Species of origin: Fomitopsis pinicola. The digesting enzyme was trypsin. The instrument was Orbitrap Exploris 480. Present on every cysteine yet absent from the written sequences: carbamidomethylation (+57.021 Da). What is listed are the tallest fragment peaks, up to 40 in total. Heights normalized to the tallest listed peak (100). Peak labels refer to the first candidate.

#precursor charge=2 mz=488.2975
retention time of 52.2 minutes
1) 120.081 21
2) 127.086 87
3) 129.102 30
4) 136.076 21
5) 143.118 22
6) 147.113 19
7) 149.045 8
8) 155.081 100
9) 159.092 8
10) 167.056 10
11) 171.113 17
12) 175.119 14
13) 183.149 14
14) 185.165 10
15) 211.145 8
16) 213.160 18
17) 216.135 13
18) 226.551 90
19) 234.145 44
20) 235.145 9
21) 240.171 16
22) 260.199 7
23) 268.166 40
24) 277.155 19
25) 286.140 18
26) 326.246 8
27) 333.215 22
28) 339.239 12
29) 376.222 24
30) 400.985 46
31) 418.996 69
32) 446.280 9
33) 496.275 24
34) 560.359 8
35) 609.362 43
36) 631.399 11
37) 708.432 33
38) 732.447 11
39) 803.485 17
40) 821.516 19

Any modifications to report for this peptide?
No, none to report.

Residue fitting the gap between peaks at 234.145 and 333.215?
The gap equals 99.070 and corresponds to valine (V), which has a residue mass of 99.068.

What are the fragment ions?
147.113 -> y1; 234.145 -> y2; 333.215 -> y3; 496.275 -> y4; 609.362 -> y5; 708.432 -> y6; 821.516 -> y7; 155.081 -> b2; 268.166 -> b3; 129.102 -> y1-H2O; 216.135 -> y2-H2O; 127.086 -> a2; 240.171 -> a3; 183.149 -> int PL-CO; 185.165 -> int LV-CO; 211.145 -> int PL; 213.160 -> int LV; 277.155 -> int LY; 326.246 -> int LVL; 376.222 -> int VLY; 136.076 -> imm Y

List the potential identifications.
  GPLVLYVSK (prob. 99%)

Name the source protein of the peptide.
Elongation factor 2 (DAEQUDRAFT_15635, A0A165UIW9, Daedalea quercina), residues 376 to 384 (other genes whose proteins hold it: 1).